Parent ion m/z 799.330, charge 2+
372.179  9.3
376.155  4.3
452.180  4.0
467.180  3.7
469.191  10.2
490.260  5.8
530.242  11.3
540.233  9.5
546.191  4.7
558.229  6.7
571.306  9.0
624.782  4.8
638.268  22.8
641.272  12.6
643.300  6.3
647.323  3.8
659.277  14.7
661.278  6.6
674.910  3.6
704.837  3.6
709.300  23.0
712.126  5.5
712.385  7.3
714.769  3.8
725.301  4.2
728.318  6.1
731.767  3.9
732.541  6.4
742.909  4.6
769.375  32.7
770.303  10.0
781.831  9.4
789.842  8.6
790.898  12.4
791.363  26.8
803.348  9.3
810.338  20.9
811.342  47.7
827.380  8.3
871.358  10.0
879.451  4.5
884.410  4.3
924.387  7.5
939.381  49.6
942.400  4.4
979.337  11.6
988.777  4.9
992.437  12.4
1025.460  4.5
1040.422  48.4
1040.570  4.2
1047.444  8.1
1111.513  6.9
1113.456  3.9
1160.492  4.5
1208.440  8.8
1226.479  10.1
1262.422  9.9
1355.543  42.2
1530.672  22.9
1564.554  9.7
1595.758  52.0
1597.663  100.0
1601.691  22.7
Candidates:
* ELEDATETADAM(diox)NR [0.85]
* something unlisted [0.15]
Modified residues: dioxidation on M12
Formula: C61H100N18O30S
Monoisotopic mass: 1596.6573 Da
Explained intensity: 44%
Source protein: Myosin-9 (MYH9, P35579)
Taxon: Homo sapiens
Neutral mass: 1596.645 Da
Residues whose order the peaks leave open: E1-L2, D4-A5, D10-R14
Fragment annotation: 638.268 = y5, 709.300 = y6, 810.338 = y7, 939.381 = y8, 1040.422 = y9, 1226.479 = y11, 1355.543 = y12, 372.179 = b3, 659.277 = b6, 469.191 = b4-H2O, 540.233 = b5-H2O, 641.272 = b6-H2O, 871.358 = b8-H2O, 942.400 = b9-H2O, 1597.663 = parent

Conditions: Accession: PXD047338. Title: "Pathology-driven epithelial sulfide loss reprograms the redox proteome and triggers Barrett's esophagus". The analysed material came from Homo sapiens. Sample details: material: esophageal biopsy. The digesting enzyme was trypsin. Spectra were acquired on timsTOF Pro 2.